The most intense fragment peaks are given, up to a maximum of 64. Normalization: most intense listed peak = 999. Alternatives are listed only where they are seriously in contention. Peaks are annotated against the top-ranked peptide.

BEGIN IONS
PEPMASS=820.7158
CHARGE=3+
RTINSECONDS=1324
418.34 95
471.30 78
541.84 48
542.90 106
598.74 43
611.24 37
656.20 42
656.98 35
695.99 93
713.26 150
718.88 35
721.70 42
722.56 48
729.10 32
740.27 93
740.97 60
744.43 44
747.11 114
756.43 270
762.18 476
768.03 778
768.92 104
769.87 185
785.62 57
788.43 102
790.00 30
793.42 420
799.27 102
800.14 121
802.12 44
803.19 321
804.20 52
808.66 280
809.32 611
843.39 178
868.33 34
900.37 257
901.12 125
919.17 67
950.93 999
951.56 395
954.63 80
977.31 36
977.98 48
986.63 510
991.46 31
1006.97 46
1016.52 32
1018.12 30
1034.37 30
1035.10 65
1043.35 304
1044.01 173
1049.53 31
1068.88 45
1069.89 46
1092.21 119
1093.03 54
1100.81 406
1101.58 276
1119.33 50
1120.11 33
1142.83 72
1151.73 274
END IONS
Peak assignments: y6 2+ 418.34, y11 2+ 713.26, y19 3+ 768.03, y12 2+ 769.87, y13 2+ 843.39, y14 2+ 900.37, y15 2+ 950.93, y16 2+ 986.63, y17 2+ 1043.35, y8 1049.53, y18-H2O 2+ 1092.21, y18 2+ 1100.81, y19 2+ 1151.73
Likeliest peptide: SATDNATNM[+15.9949]INDM[+15.9949]TIQYNRVR
Estimated confidence: almost certain
Mods: oxidation on M9 and oxidation on M13 | Chemical formula: C98H162N32O38S2 | Calculated mass: 2459.1169 Da | Bond coverage: 11 of 20 | Taxon: Trichococcus patagoniensis | Observed mass: 2459.126 Da | Order taken from the database: S1-A2, N11-M13, T14-I15, Q16-R21

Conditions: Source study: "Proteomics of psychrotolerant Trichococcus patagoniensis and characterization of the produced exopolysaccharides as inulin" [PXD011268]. The sample was prepared from Trichococcus patagoniensis. Experimental condition: strain: DSM 18806T; material: cells; treatment: growth at 0 °C; extract: French press lysate, in-gel tryptic digest; fraction: gel slice c. Digestion of the proteins employed trypsin. The peptide ions were fragmented by CID; the mass spectrometer was LTQ Orbitrap. Expect fragment mass errors of up to 0.5 m/z.